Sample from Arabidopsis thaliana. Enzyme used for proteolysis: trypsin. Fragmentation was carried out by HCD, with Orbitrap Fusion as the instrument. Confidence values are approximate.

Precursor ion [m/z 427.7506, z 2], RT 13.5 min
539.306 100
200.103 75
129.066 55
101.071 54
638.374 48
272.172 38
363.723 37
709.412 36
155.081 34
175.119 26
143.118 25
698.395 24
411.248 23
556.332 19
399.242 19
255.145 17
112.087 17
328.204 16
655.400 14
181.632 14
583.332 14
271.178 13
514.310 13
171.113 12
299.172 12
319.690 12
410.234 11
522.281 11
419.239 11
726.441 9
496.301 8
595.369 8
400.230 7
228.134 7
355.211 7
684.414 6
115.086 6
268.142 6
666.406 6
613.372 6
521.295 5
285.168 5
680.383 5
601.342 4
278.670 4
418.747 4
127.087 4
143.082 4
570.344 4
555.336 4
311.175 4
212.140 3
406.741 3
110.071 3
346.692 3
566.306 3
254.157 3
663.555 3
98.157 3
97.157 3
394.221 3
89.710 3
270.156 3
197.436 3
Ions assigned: a2+ = 101.071, immonium R-NH3 = 112.087, internal-AA-CO = 115.086, b2+ = 129.066, internal-AA = 143.082, internal-AV-CO = 143.118, internal-AV = 171.113, y1+ = 175.119, b3+ = 200.103, internal-VQ = 228.134, y2-NH3+ = 255.145, y4-NH3++ = 270.156, a4+ = 271.178, y2+ = 272.172, y4++ = 278.670, internal-QR = 285.168, b4+ = 299.172, y5-NH3++ = 319.690, y5++ = 328.204, y6-NH3++ = 355.211, y6++ = 363.723, y7++ = 399.242, y3-NH3+ = 411.248, prec-H2O++ = 418.747, prec-NH3++ = 419.239, y4-NH3+ = 539.306, a6+ = 555.336, y4+ = 556.332, b6-NH3+ = 566.306, b6+ = 583.332, y5-NH3+ = 638.374, y5+ = 655.400, b7+ = 680.383, y6-NH3+ = 709.412, y6+ = 726.441
Peptide candidates:
1. GAAVQRPR 0.99
Modifications: none
Calculated mass: 853.4882 Da
Explained intensity: 78%
Backbone bonds with an ion: 6 of 7
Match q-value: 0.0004
Order taken from the database: Q5-R6